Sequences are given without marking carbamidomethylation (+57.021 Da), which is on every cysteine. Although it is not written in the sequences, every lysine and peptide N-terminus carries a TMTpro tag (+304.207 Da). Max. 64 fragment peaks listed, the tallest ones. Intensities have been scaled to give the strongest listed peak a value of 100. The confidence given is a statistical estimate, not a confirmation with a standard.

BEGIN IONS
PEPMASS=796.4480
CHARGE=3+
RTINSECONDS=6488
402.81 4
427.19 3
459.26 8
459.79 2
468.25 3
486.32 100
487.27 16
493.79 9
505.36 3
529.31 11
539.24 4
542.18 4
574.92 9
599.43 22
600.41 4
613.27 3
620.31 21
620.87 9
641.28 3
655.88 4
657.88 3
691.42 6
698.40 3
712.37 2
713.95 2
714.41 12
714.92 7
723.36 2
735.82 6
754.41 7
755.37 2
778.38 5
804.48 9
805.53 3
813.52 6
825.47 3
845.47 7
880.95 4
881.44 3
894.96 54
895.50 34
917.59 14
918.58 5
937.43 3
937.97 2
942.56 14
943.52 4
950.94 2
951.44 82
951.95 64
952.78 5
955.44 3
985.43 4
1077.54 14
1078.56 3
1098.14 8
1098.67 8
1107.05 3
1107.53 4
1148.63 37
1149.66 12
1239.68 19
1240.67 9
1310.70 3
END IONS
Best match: TVWLLCAPSLEDVLPTIR (secure, 99%)
Mods: only the fixed ones
Calculated monoisotopic mass: 2386.3255 Da
Error: -1.4 ppm
Share of listed intensity explained: 69%
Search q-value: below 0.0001
Taxon: Streptomyces formicae
Order taken from the database: T1-V2, P8-L10, P15-R18
Marked peaks:
y4	486.32
y5	599.43
y6	698.40
y7	813.52
y8	942.56
y11	1239.68
y11^2	620.31
y12	1310.70
y12^2	655.88
y13^2	735.82
b2	505.36
b3	691.42
b4	804.48
b5	917.59
b6	1077.54
b7	1148.63
b7^2	574.92
b12^2	845.47
b13^2	894.96
b14^2	951.44
y4-18	468.25
b9-18^2	657.88
b10-18^2	714.41
b17-18^2	1098.14
y4 13C	487.27
y5 13C	600.41
b4 13C	805.53
b5 13C	918.58
y8 13C	943.52
b6 13C	1078.56
b7 13C	1149.66
y11 13C	1240.67

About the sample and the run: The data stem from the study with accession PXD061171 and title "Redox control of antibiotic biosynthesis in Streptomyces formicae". The sample was prepared from Streptomyces formicae. Experimental condition: material: whole-cell biomass; medium: SFM agar; time: 5 days growth. For digestion, trypsin was used. Mass spectrometer: Orbitrap Eclipse. Fragmentation method: CID. Fragment m/z values are accurate only to about 0.5.